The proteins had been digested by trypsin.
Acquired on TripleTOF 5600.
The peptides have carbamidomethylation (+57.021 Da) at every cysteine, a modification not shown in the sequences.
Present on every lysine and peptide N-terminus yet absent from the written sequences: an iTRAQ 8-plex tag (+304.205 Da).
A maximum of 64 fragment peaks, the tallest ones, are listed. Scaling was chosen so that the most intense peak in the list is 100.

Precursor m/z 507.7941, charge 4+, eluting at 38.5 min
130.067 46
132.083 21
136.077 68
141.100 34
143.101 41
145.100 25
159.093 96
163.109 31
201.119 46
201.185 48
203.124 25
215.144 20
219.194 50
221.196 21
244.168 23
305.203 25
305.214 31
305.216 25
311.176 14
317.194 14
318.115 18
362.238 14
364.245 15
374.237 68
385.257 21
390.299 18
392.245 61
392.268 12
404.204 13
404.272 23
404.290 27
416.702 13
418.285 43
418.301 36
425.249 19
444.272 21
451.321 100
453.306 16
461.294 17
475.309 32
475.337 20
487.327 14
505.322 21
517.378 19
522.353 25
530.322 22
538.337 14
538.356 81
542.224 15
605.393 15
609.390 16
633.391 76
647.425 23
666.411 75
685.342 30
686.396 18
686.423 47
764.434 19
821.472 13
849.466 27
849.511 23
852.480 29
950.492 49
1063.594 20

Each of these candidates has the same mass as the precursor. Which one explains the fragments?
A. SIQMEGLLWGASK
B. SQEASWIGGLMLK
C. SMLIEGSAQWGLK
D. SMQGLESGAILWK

Answer: A (SIQMEGLLWGASK).

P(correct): 0.99
Identified fragments:
- 451.32: y1
- 159.09: W immonium
- 538.36: y2
- 633.39: b3
- 666.41: y4
- 392.25: b1
- 950.49: b6
- 305.21: cleaved tag
- 852.48: y5
- 305.20: y3(2+)
- 505.32: b2
- 1063.59: b7
- 764.43: b4
- 318.12: int(MEG)
- 609.39: y3
- 364.25: a1
- 605.39: a3
- 487.33: b2-H2O